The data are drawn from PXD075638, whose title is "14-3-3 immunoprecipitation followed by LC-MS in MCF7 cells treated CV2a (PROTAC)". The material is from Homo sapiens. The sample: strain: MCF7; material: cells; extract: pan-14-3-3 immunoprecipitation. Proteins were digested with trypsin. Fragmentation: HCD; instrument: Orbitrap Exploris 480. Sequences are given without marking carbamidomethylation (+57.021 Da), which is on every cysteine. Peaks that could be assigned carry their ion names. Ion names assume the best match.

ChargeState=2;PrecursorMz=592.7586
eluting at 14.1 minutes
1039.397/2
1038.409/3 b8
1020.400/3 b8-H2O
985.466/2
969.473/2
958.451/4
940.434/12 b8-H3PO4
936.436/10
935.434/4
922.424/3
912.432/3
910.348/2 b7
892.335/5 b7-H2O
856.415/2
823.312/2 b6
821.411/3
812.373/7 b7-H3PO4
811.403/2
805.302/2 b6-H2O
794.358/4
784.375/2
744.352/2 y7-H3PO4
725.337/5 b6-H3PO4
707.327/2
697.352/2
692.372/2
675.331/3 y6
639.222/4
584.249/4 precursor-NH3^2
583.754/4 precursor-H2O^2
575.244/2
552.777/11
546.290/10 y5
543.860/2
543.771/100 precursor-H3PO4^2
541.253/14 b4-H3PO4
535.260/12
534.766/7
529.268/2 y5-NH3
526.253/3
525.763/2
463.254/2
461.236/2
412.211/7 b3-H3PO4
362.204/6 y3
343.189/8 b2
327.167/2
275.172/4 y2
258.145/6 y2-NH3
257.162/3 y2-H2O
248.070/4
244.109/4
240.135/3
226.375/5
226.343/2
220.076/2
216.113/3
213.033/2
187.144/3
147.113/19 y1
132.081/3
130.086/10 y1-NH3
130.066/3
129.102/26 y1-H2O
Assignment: RWS(+79.97)EPSSQK
Certainty: secure
Molecular formula: C47H74N15O19P
Precursor mass error: +0.3 ppm
Share of listed intensity explained: 67%
Protein: Phosphatidate phosphatase LPIN3 (LPIN3, Q9BQK8)
Position in protein: 409-417
Measured neutral mass: 1183.503 Da
Order taken from the database: R1-W2, P5-S6